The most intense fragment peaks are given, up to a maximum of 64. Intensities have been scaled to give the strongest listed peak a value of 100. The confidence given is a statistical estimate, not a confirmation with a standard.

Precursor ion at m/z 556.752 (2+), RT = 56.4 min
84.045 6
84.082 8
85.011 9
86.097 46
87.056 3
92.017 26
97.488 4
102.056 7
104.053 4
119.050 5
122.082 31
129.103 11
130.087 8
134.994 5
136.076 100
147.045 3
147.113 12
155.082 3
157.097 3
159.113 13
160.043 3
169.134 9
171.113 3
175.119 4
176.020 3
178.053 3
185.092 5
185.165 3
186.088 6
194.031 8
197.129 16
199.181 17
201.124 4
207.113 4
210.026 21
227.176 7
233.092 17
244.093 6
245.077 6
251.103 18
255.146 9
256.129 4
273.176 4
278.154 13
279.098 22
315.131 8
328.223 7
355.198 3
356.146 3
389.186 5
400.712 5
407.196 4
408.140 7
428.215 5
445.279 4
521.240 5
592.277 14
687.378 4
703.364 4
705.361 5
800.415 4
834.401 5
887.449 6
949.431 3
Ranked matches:
- YDEIANEMK: 99%
Modifications: none; Molecular formula: C47H73N11O18S; Monoisotopic mass: 1111.4856 Da; Explained intensity: 54%
Peaks accounted for: 147.113 = y(1), 278.154 = y(2), 407.196 = y(3), 521.240 = y(4), 592.277 = y(5), 705.361 = y(6), 834.401 = y(7), 949.431 = y(8), 279.098 = b(2), 408.140 = b(3), 129.103 = y(1)-H2O, 130.087 = y(1)-NH3, 389.186 = y(3)-H2O, 251.103 = a(2), 186.088 = int. AN, 244.093 = int. NE, 245.077 = int. DE, 315.131 = int. ANE, 428.215 = int. EIAN, 84.045 = immonium E-H2O, 84.082 = immonium K-NH3, 86.097 = immonium L/I, 87.056 = immonium N, 102.056 = immonium E, 104.053 = immonium M, 136.076 = immonium Y

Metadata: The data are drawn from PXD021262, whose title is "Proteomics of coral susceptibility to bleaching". Recorded for this sample: organism: Montipora capitata; material: coral tissue and skeletal matrix. The protease used was trypsin. Spectra from Q Exactive, fragmentation method HCD.